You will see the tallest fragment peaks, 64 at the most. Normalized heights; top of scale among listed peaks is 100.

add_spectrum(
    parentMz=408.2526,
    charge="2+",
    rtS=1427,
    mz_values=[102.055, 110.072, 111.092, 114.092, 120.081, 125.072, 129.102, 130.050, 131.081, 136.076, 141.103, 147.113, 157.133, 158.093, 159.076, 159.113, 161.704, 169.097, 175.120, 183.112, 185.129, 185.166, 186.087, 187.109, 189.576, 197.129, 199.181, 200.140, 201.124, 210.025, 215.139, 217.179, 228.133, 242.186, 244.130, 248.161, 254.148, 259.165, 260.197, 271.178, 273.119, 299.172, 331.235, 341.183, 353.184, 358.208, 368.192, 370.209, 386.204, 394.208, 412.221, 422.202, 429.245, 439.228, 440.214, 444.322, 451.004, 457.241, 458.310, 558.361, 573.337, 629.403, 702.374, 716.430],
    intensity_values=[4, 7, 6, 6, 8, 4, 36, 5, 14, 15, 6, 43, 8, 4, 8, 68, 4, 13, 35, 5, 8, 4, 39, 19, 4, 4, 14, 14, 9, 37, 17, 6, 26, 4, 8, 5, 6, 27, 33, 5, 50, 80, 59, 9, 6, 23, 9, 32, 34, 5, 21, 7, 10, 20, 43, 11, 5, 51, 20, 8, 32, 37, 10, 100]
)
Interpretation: VSANIAIK 99%
Calculated mass: 814.4913 Da; Precursor error: -0.7 ppm; Bond coverage: 7 of 7; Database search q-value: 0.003; Protein: NAD-dependent malic enzyme, mitochondrial (Me2, Q99KE1); Residues: 522-529; Species: Mus musculus; Cleavage: one end was not made by the enzyme; Residues the ladder does not order: none
Labelled peaks:
147.113 y1
260.197 y2
331.235 y3
444.322 y4
558.361 y5
629.403 y6
716.430 y7
187.109 b2
129.102 y1-18
242.186 y2-18
169.097 b2-18
159.113 a2
273.119 int SAN
299.172 int ANI
370.209 int ANIA
386.204 int SANI

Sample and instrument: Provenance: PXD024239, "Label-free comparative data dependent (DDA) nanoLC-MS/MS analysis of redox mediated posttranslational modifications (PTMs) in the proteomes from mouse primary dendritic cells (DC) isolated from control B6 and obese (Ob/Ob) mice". The sample under study is from Mus musculus. The study asks whether obesity and type 2 diabetes-like metabolic conditions increase glycation, glycoxidation and carbonylation of proteins in antigen presenting cells. Dendritic cells were isolated from leptin-deficient Ob/Ob mice and age-matched C57BL/6 controls in biological triplicates, and label-free bottom-up proteomics mapped redox-mediated post-translational modifications. The digest was prepared with trypsin. Mass spectrometer: Q Exactive HF.